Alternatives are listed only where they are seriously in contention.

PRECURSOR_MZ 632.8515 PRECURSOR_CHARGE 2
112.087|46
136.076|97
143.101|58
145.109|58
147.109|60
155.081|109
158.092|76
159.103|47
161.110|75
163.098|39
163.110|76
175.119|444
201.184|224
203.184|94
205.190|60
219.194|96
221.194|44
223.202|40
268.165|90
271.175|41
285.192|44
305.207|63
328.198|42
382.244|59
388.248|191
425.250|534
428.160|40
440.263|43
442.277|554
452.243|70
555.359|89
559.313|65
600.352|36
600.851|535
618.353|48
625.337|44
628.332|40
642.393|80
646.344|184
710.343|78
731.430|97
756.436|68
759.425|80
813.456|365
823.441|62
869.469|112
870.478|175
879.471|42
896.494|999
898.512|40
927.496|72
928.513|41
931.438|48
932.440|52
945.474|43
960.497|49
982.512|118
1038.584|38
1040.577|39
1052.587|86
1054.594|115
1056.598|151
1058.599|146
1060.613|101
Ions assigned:
- 175.119: y(1) +R
- 442.277: y(4) +PGL
- 555.359: y(5) +I
- 642.393: y(6) +S
- 756.436: y(7) +N
- 813.456: y(8) +G
- 452.243: b(1) +[iTRAQ8plex]-M[Oxidation]
- 710.343: b(4) +GNS
- 158.092: y(1)-NH3
- 271.175: y(2)-NH3
- 328.198: y(3)-NH3
- 425.250: y(4)-NH3
- 559.313: b(3)-CH4SO
- 646.344: b(4)-CH4SO
- 759.425: b(5)-CH4SO
- 600.851: precursor-CH4SO^2+
- 268.165: internal IPG
- 112.087: imm. R-NH3
Candidates:
1. [iTRAQ8plex]-M[Oxidation]GNSIPGLR | 99%
Formula: C46[13C]7H93N16[15N]O16S; Theoretical neutral mass: 1263.6912 Da; Mass error: -2.2 ppm; Intensity explained: 44%; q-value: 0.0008; Protein: Dehydrogenase E1 component domain-containing protein (PTTT1_LOCUS30475, A0A8J9T6E4); Protein positions: 29-37; Taxon: Phaeodactylum tricornutum; Precursor neutral mass: 1263.688 Da; Order not fixed by the main ion series: P6-L8

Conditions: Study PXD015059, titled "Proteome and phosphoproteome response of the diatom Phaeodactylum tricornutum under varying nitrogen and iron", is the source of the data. The sample comes from Phaeodactylum tricornutum. Conditions of this sample: material: cells. The peptides come from proteins digested with trypsin. Mass spectrometer: LTQ Orbitrap Velos.